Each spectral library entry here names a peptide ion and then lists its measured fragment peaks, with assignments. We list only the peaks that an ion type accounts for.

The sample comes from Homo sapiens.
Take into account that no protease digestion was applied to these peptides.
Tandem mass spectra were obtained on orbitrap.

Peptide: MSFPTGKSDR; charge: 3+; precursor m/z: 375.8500
84.081 16 imm. K-NH3
104.053 339 imm. M
112.087 26 imm. R-NH3
120.081 93 imm. F
171.113 40 internal PT-CO
175.119 350 y1
191.085 46 a2
199.108 39 internal PT
207.113 238 internal SF-CO
219.080 20 b2
235.108 24 internal SF
281.650 11 y5²⁺
332.175 50 y6²⁺
497.753 24 y9²⁺
505.277 12 y4
562.296 137 y5
586.285 11 internal PTGKSD
645.339 37 y6-H2O
663.341 183 y6
742.381 75 y7-H2O
760.397 999 y7
907.466 64 y8
Estimated probability: 0.99

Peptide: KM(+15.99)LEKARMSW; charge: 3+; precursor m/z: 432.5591
101.108 38 a1
102.056 81 imm. E
159.092 644 imm. W
195.114 77 b3²⁺
205.097 356 y1
212.140 61 b2-CH4SO
259.112 114 b2-NH3
276.137 26 b2
292.131 146 y2
372.195 97 b3-NH3
381.197 41 y6-NH3²⁺
389.706 90 y6²⁺
411.226 161 p-CH4SO³⁺
426.554 94 p-H2O³⁺
428.739 41 b7-NH3²⁺
437.248 75 b7²⁺
494.262 36 b8-NH3²⁺
501.236 38 b4-NH3
537.286 129 b9-H2O²⁺
579.273 217 y4
632.296 34 y5-H2O
650.311 921 y5
761.385 23 y6-NH3
778.406 334 y6
907.449 157 y7
1020.530 218 y8
1074.543 291 b9-NH3
1091.560 345 b9
1103.570 999 y9-CH4SO
1149.558 66 y9-H2O
1167.566 474 y9
Estimated probability: 0.99

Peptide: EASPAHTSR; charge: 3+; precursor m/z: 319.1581
70.066 299 imm. P
74.061 104 imm. T
84.045 167 imm. E-H2O
102.056 45 a1
110.072 118 imm. H
112.088 14 imm. R-NH3
141.102 68 internal PA-CO
157.097 80 internal SP-CO
159.077 35 internal AS
169.097 56 internal PA
173.092 49 a2
175.119 54 y1
183.077 109 b2-H2O
185.092 72 internal SP
201.087 11 b2
209.104 36 internal AH
252.465 24 y7³⁺
262.151 45 y2
270.109 26 b3-H2O
306.156 18 internal PAH
345.188 15 y3-H2O
363.199 244 y3
482.248 139 y4-H2O
500.259 656 y4
553.286 128 y5-H2O
571.295 502 y5
650.338 273 y6-H2O
668.345 999 y6
737.371 70 y7-H2O
755.379 332 y7
808.405 33 y8-H2O
Estimated probability: 0.99

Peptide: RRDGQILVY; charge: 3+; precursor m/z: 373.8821
84.045 33 imm. Q-NH3
86.097 999 imm. L/I
136.076 269 imm. Y
182.082 244 y1
214.156 45 internal QI-CO
214.622 11 b3²⁺
242.149 26 internal QI
243.133 12 b4²⁺
307.163 131 b5²⁺
355.234 82 internal QIL
698.407 463 a6
709.372 14 b6-NH3
726.397 439 b6
811.493 432 a7
839.488 796 b7
910.561 160 a8
938.554 142 b8
1119.624 22 p
Estimated probability: 0.99